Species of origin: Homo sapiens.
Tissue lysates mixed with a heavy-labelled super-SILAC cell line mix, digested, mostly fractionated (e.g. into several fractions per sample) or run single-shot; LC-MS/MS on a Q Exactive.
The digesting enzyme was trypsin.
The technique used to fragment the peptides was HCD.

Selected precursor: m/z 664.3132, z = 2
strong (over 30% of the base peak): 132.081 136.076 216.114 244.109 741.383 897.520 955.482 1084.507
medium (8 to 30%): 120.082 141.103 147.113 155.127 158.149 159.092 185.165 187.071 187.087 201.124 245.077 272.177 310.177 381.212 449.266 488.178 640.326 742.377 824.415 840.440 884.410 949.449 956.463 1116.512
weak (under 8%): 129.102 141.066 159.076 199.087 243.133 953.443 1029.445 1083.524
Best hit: GWQ(deam)DVTATSAYK
Confidence in the match: 0.99
Alternatives: nothing close
Modifications: deamidation on Q3
Elemental formula: C59H86N14O21
Calculated monoisotopic mass: 1326.6092 Da
Precursor mass error: +2.0 ppm
Intensity explained: 61%
Organism: Homo sapiens
Neutral mass: 1326.612 Da
Order not shown by the fragments: G1-W2, A7-S9
Peak assignments: 147.113 y1 | 310.177 y2 | 381.212 y3 | 640.326 y6 | 741.383 y7 | 840.440 y8 | 955.482 y9 | 1084.507 y10 | 244.109 b2 | 488.178 b4 | 129.102 y1-H2O | 216.114 a2 | 141.066 SA-H2O internal | 159.076 SA internal | 201.124 VT internal | 245.077 Q(deam)D internal | 136.076 immonium Y | 159.092 immonium W